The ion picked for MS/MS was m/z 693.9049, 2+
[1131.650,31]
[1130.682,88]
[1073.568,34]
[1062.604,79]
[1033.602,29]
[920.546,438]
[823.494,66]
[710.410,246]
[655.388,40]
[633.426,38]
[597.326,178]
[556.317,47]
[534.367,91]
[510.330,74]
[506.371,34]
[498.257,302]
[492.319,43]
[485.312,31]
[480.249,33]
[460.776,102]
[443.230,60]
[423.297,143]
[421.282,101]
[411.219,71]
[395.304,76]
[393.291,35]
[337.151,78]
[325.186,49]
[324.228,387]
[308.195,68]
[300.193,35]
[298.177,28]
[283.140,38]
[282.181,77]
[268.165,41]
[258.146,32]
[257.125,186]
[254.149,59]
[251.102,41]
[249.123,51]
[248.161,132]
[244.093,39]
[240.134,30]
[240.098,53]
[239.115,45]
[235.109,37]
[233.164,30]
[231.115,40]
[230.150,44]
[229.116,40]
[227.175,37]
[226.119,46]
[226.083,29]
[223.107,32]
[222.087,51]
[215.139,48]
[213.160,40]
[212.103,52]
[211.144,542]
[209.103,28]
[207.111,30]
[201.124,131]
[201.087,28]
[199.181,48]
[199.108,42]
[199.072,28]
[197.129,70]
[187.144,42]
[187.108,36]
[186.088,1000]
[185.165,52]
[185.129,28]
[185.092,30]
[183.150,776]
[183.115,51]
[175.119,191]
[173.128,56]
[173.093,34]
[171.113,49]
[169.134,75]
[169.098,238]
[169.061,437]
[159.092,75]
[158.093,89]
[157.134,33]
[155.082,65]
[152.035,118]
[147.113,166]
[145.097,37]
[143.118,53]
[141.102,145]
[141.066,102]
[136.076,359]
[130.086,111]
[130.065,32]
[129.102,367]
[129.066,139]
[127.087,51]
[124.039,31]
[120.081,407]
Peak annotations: {"y1": 147.113, "y2": 248.161, "y4": 498.257, "y5": 597.326, "y6": 710.410, "y7": 823.494, "y8": 920.546, "y8²⁺": 460.776, "y10": 1130.682, "b2": 186.088, "b3": 257.125, "y1-H2O": 129.102, "y1-NH3": 130.086, "y2-H2O": 230.150, "y4-H2O": 480.249, "b2-NH3": 169.061, "b3-H2O": 239.115, "b3-NH3": 240.098, "b4-NH3": 337.151, "a2": 158.093, "APL internal": 282.181, "LVS internal": 300.193, "PLP internal": 308.195, "LPI internal": 324.228, "PLPI internal": 421.282, "PILV internal": 423.297, "PILVS internal": 510.330, "PLPIL internal": 534.367, "Y immonium": 136.076}
Match: GQAPLPILVSYTK - very high, 99%
Mods: none; Error: +2.4 ppm; Backbone bonds with an ion: 9 of 12; Neutral mass: 1385.795 Da; Specificity: one end was not made by the enzyme

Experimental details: The digesting enzyme was trypsin. Peptides were fragmented with HCD and the spectra were recorded on Q Exactive.